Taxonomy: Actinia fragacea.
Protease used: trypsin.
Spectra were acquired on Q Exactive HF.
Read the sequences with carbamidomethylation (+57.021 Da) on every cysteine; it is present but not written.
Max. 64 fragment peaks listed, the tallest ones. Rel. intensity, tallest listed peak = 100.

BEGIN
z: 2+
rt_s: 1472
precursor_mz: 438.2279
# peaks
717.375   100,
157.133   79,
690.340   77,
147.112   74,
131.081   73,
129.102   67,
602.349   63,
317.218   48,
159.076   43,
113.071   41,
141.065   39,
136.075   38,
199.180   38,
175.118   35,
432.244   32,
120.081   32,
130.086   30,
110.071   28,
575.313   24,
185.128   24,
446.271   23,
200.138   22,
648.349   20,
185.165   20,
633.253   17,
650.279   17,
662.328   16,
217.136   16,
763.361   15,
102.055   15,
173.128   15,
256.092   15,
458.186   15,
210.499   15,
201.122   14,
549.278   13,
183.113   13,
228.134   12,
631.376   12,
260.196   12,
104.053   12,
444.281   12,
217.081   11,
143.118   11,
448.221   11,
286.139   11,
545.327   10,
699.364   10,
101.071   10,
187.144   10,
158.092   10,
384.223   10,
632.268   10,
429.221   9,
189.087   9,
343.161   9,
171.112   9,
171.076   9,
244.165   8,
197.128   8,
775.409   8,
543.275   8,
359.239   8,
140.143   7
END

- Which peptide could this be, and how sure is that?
  GTDGLDGIK
Confidence: 0.99

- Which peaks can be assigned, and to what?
  147.11 y1+, 260.20 y2+, 317.22 y3+, 432.24 y4+, 545.33 y5+, 602.35 y6+, 717.38 y7+, 159.08 b2+, 129.10 y1-H2O+, 130.09 y1-NH3+, 699.36 y7-H2O+, 141.07 b2-H2O+, 256.09 b3-H2O+, 131.08 a2+, 429.22 precursor-H2O++, 286.14 int. DGL, 343.16 int. GLDG

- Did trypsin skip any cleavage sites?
  None present.

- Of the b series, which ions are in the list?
  b2.